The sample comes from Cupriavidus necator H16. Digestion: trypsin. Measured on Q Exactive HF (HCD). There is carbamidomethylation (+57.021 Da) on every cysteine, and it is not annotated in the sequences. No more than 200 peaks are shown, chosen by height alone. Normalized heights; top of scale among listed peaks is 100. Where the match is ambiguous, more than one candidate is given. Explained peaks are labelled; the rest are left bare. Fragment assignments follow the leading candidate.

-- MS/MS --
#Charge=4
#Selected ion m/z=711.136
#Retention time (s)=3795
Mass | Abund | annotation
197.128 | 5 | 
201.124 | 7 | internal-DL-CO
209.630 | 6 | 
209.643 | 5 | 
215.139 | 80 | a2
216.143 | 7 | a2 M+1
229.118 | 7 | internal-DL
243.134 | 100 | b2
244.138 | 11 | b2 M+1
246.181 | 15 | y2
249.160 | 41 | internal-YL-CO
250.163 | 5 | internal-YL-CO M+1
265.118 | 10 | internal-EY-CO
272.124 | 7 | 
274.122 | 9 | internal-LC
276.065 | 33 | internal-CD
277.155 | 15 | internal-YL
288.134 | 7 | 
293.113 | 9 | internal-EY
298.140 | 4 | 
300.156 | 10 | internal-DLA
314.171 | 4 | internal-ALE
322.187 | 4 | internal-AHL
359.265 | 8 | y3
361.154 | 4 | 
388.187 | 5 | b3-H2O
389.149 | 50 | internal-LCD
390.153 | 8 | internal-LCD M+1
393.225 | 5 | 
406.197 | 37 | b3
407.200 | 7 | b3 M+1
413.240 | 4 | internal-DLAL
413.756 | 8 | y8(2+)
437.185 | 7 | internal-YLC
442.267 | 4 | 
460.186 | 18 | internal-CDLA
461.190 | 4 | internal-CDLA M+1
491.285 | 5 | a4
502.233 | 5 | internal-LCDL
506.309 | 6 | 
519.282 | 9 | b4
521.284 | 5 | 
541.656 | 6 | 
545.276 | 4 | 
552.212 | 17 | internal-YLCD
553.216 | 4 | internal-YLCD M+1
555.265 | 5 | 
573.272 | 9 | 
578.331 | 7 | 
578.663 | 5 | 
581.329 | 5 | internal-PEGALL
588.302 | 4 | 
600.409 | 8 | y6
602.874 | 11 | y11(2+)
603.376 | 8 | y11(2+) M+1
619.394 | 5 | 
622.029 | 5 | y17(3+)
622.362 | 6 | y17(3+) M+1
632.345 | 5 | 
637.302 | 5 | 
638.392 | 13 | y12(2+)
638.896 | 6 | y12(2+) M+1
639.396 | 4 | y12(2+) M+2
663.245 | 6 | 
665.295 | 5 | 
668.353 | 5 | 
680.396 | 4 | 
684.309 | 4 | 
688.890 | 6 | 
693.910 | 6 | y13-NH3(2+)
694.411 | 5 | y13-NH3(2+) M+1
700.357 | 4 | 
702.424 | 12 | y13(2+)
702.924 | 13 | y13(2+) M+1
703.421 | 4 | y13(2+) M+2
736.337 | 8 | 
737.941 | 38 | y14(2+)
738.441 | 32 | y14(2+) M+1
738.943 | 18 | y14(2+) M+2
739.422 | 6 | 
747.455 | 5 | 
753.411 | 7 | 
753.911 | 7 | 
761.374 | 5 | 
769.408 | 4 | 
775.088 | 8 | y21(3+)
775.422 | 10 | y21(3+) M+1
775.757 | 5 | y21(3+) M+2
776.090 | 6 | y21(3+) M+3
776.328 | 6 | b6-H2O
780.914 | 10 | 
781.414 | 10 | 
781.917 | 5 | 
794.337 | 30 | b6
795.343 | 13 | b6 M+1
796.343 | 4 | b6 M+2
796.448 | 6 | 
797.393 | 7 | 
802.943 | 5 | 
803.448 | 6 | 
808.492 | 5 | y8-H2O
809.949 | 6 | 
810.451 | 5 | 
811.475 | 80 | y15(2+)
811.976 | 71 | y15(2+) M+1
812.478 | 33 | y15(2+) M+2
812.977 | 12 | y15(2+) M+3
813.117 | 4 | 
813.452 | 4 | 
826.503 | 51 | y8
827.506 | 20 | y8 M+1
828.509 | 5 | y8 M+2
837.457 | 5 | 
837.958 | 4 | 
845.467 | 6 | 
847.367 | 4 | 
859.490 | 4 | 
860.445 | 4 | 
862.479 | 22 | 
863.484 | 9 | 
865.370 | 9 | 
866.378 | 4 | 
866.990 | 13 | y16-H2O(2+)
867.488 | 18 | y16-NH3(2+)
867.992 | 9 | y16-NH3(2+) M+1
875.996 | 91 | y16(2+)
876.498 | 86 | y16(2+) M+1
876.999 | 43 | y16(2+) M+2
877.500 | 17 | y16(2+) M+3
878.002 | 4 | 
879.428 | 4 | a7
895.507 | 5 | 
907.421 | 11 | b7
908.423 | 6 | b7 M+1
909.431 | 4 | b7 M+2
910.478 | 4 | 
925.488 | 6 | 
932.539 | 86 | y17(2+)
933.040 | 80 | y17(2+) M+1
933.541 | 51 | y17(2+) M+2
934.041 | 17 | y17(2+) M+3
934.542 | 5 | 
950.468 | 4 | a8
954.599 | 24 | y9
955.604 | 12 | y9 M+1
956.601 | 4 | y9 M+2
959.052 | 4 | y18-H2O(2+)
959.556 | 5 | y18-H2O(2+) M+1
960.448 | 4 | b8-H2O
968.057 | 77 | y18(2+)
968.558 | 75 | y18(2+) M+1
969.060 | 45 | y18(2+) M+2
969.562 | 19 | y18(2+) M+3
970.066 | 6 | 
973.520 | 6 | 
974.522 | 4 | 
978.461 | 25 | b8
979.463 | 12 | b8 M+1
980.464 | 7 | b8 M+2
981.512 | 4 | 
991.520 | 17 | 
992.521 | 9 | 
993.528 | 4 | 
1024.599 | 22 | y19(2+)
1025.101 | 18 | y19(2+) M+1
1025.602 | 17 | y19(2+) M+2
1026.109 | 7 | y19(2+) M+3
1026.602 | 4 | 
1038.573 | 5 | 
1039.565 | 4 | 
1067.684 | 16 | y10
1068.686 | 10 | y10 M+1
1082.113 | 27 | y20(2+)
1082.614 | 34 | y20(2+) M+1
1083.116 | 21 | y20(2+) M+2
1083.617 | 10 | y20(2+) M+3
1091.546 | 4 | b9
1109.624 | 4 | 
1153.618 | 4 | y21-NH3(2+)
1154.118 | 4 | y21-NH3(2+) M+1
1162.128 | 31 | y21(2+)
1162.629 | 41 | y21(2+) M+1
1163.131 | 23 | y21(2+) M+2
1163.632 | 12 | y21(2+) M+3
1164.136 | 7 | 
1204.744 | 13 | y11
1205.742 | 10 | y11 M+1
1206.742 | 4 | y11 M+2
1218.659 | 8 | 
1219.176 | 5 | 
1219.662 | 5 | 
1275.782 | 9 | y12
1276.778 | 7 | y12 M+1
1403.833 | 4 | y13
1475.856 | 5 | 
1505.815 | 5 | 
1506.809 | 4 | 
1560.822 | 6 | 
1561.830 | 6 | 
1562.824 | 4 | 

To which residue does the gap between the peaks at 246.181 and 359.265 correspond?
That is a gap of 113.084, so it matches leucine or isoleucine (L/I) (residue mass 113.084).

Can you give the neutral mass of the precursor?
2840.515 Da, found by subtracting 1.00728 from the m/z and multiplying the difference by 4.

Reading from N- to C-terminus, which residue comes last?
Residue: lysine (K).

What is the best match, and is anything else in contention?
IEYLCDLALEFAQAHLKPEGALLVK (99%)

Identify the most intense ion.
The peak at m/z 243.134 is assigned to b2, which represents the first 2 residues (IE), charge 1+.